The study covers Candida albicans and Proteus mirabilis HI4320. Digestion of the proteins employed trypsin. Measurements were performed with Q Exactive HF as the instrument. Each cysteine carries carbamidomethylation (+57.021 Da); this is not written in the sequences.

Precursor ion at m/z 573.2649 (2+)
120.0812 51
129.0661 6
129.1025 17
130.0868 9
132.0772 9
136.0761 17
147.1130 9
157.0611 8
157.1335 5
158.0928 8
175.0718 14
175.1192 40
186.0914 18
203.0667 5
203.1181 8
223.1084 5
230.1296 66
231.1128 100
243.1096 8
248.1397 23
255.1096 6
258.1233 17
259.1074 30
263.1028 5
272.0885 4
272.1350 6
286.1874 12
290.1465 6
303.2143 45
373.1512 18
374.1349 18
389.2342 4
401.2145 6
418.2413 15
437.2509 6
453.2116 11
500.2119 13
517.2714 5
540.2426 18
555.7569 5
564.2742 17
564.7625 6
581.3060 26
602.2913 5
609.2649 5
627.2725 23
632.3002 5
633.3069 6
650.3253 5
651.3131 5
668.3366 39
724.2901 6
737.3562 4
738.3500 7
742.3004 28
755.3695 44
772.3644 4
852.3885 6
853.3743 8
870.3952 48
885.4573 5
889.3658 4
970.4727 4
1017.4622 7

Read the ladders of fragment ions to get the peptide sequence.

Taking the precursor at m/z 573.2649 with its charge of 2+, we get a neutral mass of 1144.515 Da.

From a start of water plus a proton (19.018), the y ions read from the C-terminal end:
y1 147.1130: +128.0952 = K
y2 303.2143: +156.1013 = R
y3 418.2413: +115.0270 = D
y4 581.3060: +163.0647 = Y
y5 668.3366: +87.0306 = S
y6 755.3695: +87.0329 = S
y7 870.3952: +115.0257 = D
y8 1017.4622: +147.0670 = F
Gap between the last y ion and the whole peptide (MH+): 128.06 = Q

The matched peptide reads QFDSSYDRK and has a calculated mass of 1144.515 Da.

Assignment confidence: very high, 99%
Annotated peaks:
120.0812	imm. F
129.1025	y1-H2O
130.0868	y1-NH3
136.0761	imm. Y
147.1130	y1
157.0611	internal SS-H2O
175.0718	internal SS
203.0667	internal DS
248.1397	a2
258.1233	b2-H2O
259.1074	b2-NH3
263.1028	internal FD
272.1350	internal DR
286.1874	y2-NH3
303.2143	y2
373.1512	b3-H2O
374.1349	b3-NH3
401.2145	y3-NH3
418.2413	y3
500.2119	b8++
564.2742	y4-NH3
581.3060	y4
650.3253	y5-H2O
651.3131	y5-NH3
668.3366	y5
737.3562	y6-H2O
755.3695	y6
852.3885	y7-H2O
853.3743	y7-NH3
870.3952	y7
1017.4622	y8